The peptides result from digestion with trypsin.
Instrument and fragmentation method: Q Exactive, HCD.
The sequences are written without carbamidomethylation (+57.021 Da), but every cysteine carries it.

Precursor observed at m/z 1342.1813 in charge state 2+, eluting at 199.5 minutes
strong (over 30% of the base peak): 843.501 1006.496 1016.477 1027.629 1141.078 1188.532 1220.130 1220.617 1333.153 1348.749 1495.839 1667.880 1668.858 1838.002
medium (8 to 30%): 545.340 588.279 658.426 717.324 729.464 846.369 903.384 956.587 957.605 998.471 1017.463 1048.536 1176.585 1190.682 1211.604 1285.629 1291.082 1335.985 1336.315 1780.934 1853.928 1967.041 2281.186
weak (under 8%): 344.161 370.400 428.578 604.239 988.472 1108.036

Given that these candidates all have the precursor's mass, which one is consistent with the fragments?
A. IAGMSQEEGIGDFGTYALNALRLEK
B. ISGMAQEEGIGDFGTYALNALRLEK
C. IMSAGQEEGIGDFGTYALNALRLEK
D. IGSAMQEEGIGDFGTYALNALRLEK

It is C, IMSAGQEEGIGDFGTYALNALRLEK. The number of matched b and y ions is 21 for A, 21 for B, 25 for C and 21 for D.

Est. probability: 0.99
Identified fragments: 1667.88 [y15], 1495.84 [y13], 1838.00 [y17], 1333.15 [precursor-H2O^2+], 1348.75 [y12], 1188.53 [b12], 1220.13 [y23^2+], 843.50 [y7], 1016.48 [b10], 1027.63 [y9], 1141.08 [y21^2+], 1967.04 [y18], 545.34 [y4], 956.59 [y8], 1285.63 [y24^2+], 903.38 [b9], 846.37 [b8], 717.32 [b7], 1176.59 [y22^2+], 1211.60 [y23-NH3^2+], 729.46 [y6], 1780.93 [y16], 658.43 [y5], 2281.19 [y21], 998.47 [b10-H2O], 1190.68 [y10], 1048.54 [y19^2+], 588.28 [b6], 988.47 [a10]